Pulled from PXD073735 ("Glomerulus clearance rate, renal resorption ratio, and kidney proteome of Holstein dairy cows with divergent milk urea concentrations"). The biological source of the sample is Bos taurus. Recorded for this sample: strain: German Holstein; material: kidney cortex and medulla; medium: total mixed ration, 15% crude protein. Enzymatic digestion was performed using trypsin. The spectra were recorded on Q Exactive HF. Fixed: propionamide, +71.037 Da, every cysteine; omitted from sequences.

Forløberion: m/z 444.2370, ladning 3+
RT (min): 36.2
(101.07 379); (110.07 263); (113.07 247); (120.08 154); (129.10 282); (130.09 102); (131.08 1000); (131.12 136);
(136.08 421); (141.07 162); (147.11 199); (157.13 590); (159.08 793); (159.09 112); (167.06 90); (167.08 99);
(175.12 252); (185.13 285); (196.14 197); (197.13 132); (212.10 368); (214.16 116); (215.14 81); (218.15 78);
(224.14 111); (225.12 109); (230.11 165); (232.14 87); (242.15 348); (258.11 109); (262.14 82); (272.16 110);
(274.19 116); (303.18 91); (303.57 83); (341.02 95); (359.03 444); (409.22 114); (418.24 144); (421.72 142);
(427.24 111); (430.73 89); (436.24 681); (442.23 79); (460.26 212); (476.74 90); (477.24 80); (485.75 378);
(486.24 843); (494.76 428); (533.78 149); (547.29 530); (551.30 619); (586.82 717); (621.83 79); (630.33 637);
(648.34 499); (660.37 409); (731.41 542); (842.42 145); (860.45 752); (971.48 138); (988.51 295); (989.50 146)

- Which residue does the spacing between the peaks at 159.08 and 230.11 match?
  Delta = 71.03; match: alanine (A) (residue mass 71.04).

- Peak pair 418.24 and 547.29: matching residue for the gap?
  The residue mass of glutamate (E) is 129.04, which matches the gap of 129.05.

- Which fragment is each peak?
  - immonium Q, 101.07
- y1-H2O, 129.10
- y1-NH3, 130.09
- a2, 131.08
- b2-H2O, 141.07
- y1, 147.11
- internal AL-CO, 157.13
- b2, 159.08
- internal AL, 185.13
- b3-H2O, 212.10
- internal LQ-CO, 214.16
- b3, 230.11
- internal LQ, 242.15
- internal QE, 258.11
- y2, 262.14
- internal SAL, 272.16
- y3, 418.24
- y7-H2O++, 421.72
- y7++, 430.73
- internal ALQE, 442.23
- y8-H2O++, 485.75
- y8-NH3++, 486.24
- y8++, 494.76
- y4, 547.29
- y9++, 551.30
- y10++, 586.82
- y11-NH3++, 621.83
- y11++, 630.33
- y5, 660.37
- y6, 731.41
- y7, 860.45
- y8-NH3, 971.48
- y8, 988.51

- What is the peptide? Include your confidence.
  {"ASALQEALERDK": 0.99}

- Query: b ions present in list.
  b2 and b3.